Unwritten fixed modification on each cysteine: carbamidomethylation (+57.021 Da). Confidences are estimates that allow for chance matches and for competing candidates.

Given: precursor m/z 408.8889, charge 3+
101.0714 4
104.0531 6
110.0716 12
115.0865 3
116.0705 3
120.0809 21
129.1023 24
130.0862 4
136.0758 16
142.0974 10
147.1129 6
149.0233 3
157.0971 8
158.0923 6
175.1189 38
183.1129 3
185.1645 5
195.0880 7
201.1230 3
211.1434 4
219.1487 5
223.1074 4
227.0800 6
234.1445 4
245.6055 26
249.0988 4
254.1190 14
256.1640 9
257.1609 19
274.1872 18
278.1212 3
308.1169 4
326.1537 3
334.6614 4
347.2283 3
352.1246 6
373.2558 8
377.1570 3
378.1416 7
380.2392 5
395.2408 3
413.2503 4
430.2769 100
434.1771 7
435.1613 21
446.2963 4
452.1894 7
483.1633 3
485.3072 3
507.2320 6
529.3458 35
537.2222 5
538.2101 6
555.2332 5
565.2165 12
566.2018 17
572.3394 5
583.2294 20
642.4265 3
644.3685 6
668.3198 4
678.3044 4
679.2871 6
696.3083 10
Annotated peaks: y1 +R (175.1189); y2 +V (274.1872); y3 +V (373.2558); y4 +G (430.2769); y5 +V (529.3458); y6 +I (642.4265); b4 (452.1894); b5 +M (583.2294); b6 +I (696.3083); y1-NH3 (158.0923); y2-NH3 (257.1609); y4-NH3 (413.2503); b3-H2O (377.1570); b3-NH3 (378.1416); b4-H2O (434.1771); b4-NH3 (435.1613); b5-H2O (565.2165); b5-NH3 (566.2018); b6-H2O (678.3044); b6-NH3 (679.2871); a1 (101.0714); a5 (555.2332); a6 (668.3198); internal VG-CO (129.1023); internal VG (157.0971); internal HG (195.0880); internal VGV (256.1640); imm M (104.0531); imm H (110.0716)
What it could be:
#1 QEHGMIVGVVR [very strong, 99%]
Modifications: none
Elemental formula: C52H89N17O15S
Monoisotopic mass: 1223.6445 Da
Precursor mass error: +0.3 ppm
Cleavages seen: 7 of 10
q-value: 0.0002
Protein match: Fibulin-1 (FBLN1, B5X3N0)
Location: 641-651
Organism: Salmo salar
Neutral mass: 1223.645 Da

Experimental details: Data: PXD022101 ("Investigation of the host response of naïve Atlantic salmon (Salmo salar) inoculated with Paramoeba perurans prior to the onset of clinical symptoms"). The sample originates from Salmo salar. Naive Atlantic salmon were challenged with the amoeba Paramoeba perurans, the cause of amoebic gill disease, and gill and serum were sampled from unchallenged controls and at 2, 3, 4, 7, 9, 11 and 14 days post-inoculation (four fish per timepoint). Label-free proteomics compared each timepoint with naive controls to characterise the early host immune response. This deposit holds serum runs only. Experimental condition: material: blood serum. Protease used: trypsin. Instrument: Q Exactive, HCD.